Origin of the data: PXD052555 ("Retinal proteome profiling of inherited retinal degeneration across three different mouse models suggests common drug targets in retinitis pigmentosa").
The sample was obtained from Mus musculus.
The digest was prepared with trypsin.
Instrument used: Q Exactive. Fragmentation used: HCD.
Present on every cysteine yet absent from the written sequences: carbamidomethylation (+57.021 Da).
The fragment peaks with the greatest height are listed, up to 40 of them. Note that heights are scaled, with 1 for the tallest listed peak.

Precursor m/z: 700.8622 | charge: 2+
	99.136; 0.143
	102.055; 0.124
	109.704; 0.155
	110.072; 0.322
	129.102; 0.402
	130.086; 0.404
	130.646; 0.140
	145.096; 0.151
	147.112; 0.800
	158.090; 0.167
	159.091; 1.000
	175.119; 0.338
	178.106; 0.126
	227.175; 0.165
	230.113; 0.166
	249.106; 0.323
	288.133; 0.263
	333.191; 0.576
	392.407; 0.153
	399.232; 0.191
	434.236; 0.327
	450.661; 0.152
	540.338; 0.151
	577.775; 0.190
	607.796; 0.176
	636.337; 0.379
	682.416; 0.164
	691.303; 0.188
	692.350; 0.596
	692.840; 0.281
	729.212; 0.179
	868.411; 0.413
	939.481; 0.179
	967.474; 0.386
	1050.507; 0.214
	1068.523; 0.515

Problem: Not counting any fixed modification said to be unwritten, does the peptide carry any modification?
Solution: None.

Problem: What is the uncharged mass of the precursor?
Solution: 1399.710 Da, which is the difference m/z − 1.00728 multiplied by 2.

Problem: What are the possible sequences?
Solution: ELRPNEEVTWK 99%

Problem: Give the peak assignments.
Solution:
  147.112 y1+
  333.191 y2+
  434.236 y3+
  636.337 y10++
  399.232 b3+
  868.411 b7+
  967.474 b8+
  1068.523 b9+
  129.102 y1-H2O+
  130.086 y1-NH3+
  1050.507 b9-H2O+
  102.055 a1+
  939.481 a8+
  692.350 precursor-NH3++
  288.133 internal TW
  159.091 immonium W

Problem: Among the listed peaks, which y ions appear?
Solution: y1, y2, y3 and y10.

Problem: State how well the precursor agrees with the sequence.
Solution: Theoretical m/z 700.8621; mass error +0.2 ppm.

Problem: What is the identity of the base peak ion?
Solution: m/z 159.091 = immonium W; the immonium ion of tryptophan.

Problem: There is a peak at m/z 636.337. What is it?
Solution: mz=636.337; ion=y10++; description=the last 10 residues (LRPNEEVTWK), charge 2+